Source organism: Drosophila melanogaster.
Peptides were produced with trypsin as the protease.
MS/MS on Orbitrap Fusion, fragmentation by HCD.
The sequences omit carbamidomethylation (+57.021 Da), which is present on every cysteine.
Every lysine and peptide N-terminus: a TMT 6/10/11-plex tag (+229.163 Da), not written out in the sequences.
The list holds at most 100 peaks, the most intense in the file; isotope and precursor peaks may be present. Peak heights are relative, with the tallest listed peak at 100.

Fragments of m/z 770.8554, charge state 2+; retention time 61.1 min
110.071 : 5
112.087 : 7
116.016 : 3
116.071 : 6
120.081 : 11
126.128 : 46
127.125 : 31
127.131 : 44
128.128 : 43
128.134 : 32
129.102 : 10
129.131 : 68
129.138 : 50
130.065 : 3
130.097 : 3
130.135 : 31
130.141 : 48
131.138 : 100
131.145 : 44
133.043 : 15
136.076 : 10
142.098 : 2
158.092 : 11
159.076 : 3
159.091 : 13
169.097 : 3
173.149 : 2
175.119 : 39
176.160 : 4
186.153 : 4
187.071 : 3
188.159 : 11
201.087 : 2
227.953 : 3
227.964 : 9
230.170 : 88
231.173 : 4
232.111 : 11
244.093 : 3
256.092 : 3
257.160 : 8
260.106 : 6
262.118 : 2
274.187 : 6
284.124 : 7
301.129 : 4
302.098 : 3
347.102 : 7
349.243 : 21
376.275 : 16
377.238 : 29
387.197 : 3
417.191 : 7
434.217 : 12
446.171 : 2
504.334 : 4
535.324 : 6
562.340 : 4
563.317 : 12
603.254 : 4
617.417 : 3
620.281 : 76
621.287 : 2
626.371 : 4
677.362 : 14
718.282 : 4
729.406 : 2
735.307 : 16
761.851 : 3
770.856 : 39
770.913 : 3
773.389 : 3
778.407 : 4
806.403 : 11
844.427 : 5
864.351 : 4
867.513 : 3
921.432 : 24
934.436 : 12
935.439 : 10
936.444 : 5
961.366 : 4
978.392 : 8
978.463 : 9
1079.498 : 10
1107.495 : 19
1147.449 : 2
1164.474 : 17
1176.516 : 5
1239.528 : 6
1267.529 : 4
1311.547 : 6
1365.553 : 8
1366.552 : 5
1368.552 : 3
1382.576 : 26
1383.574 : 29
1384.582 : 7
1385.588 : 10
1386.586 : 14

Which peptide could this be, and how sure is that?
* FWNEDGECVR [secure]

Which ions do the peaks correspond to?
175.119 [y1], 274.187 [y2], 434.217 [y3], 620.281 [y5], 735.307 [y6], 864.351 [y7], 978.392 [y8], 1164.474 [y9], 377.238 [b1], 563.317 [b2], 677.362 [b3], 806.403 [b4], 921.432 [b5], 1107.495 [b7], 1267.529 [b8], 158.092 [y1-NH3], 257.160 [y2-NH3], 417.191 [y3-NH3], 603.254 [y5-NH3], 718.282 [y6-NH3], 961.366 [y8-NH3], 1147.449 [y9-NH3], 349.243 [a1], 535.324 [a2], 778.407 [a4], 1079.498 [a7], 1239.528 [a8], 761.851 [precursor-H2O^2], 770.856 [precursor^2], 159.076 [int GE-CO], 187.071 [int GE], 232.111 [int CV-CO], 244.093 [int NE], 260.106 [int CV], 301.129 [int WN], 302.098 [int EDG], 347.102 [int GEC], 446.171 [int GECV], 112.087 [immonium R-NH3], 120.081 [immonium F], 133.043 [immonium C(cam)], 159.091 [immonium W], 230.170 [tag ion], 126.128 [reporter ion], 127.125 [reporter ion], 127.131 [reporter ion], 128.128 [reporter ion], 128.134 [reporter ion], 129.131 [reporter ion], 129.138 [reporter ion], 130.135 [reporter ion], 130.141 [reporter ion], 131.138 [reporter ion], 131.145 [reporter ion], 231.173 [tag ion M+1], 621.287 [y5 M+1]

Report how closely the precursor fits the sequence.
Calculated m/z: 770.8562; error: -1.1 ppm.

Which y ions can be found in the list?
y1, y2, y3, y5, y6, y7, y8 and y9.